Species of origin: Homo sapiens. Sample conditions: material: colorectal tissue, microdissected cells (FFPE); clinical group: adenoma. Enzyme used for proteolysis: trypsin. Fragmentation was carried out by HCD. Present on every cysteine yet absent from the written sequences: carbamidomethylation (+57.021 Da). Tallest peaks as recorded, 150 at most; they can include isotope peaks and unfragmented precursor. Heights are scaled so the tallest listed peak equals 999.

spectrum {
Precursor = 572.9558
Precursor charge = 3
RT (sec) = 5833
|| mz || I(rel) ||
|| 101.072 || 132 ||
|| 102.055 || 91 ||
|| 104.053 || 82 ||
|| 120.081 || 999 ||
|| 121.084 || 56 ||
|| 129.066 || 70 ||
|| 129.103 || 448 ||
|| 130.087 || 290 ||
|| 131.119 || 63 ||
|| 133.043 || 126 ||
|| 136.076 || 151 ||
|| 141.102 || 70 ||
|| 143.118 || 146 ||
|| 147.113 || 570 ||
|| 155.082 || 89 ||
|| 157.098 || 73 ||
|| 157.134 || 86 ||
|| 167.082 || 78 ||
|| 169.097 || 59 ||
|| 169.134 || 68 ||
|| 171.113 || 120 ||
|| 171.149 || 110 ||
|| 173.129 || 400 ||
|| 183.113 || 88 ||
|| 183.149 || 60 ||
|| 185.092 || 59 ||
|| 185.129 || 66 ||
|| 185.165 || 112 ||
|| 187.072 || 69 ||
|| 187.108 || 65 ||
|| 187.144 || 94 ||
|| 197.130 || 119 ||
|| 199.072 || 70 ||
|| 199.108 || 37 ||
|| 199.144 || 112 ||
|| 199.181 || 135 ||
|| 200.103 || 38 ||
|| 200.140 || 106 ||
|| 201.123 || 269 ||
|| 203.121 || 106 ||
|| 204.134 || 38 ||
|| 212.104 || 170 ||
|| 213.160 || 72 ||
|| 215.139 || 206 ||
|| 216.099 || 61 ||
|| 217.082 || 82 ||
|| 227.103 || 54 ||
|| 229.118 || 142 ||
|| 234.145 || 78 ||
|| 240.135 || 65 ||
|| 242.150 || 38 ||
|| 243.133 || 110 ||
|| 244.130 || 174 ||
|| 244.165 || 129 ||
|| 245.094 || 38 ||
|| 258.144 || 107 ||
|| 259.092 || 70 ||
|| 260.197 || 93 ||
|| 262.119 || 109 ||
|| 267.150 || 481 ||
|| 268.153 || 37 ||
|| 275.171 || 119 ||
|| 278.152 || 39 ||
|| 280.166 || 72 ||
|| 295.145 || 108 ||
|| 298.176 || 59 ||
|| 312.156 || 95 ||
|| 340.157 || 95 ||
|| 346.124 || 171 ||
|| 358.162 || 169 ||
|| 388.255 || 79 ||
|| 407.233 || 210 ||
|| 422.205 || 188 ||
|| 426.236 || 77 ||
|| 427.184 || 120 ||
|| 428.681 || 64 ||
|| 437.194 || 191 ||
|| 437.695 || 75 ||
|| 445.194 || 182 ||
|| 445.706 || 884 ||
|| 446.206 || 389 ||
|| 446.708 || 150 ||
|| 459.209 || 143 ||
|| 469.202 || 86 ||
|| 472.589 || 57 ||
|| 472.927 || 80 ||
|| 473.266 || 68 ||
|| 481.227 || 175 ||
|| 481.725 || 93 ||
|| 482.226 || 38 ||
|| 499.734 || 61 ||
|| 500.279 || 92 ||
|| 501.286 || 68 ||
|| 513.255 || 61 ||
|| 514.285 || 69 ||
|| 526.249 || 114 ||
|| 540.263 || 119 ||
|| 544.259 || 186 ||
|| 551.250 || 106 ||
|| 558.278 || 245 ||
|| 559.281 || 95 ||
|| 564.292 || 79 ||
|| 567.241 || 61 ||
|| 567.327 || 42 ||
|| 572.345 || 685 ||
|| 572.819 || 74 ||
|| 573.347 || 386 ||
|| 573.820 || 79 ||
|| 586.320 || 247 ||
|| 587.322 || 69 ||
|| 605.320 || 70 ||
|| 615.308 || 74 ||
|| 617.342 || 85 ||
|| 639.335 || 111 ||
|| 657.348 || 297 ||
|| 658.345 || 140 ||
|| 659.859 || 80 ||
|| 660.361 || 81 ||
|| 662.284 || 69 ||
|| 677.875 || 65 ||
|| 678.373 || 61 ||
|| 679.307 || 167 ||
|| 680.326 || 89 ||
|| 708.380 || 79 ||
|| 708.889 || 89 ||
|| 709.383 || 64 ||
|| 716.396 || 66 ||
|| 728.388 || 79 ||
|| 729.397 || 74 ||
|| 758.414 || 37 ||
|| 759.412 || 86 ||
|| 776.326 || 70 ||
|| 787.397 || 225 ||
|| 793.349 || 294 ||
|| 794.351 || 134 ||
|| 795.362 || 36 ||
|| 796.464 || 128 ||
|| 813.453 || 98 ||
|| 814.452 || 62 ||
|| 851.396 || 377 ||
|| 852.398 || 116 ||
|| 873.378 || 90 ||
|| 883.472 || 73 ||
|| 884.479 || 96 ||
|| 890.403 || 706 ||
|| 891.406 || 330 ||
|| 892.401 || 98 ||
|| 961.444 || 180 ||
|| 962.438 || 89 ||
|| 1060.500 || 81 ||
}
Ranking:
* LSEEVVVAPNQESGMK: almost certain, 99%
Modified residues: none
Chemical formula: C72H121N19O27S
Theoretical neutral mass: 1715.8400 Da
Intensity explained: 42%
From protein: Zinc finger CCCH domain-containing protein 14 (ZC3H14, Q6PJT7)
Order taken from the database: L1-S2, S13-G14
Peaks accounted for: 101.07 is immonium Q, 102.06 is immonium E, 104.05 is immonium M, 129.10 is y_1-H2O, 130.09 is y_1-NH3, 147.11 is y_1, 173.13 is a_2, 183.11 is b_2-H2O, 201.12 is b_2, 278.15 is y_2, 312.16 is b_3-H2O, 340.16 is y_6^2, 346.12 is internal SEE, 358.16 is internal EEV, 422.21 is y_4, 437.19 is y_8-NH3^2, 437.70 is y_8-NH3^2 iso1, 445.19 is internal SEEV, 445.71 is y_8^2, 446.21 is y_8^2 iso1, 446.71 is y_8^2 iso2, 459.21 is b_4, 469.20 is internal PNQE, 481.23 is y_9^2, 481.73 is y_9^2 iso1, 482.23 is y_9^2 iso2, 540.26 is b_5-H2O, 551.25 is y_5, 558.28 is b_5, 559.28 is b_5 iso1, 639.34 is b_6-H2O, 657.35 is b_6, 658.35 is b_6 iso1, 662.28 is y_6-NH3, 679.31 is y_6, 776.33 is y_7-NH3, 793.35 is y_7, 794.35 is y_7 iso1, 795.36 is y_7 iso2, 873.38 is y_8-NH3, 890.40 is y_8, 891.41 is y_8 iso1, 961.44 is y_9, 1060.50 is y_10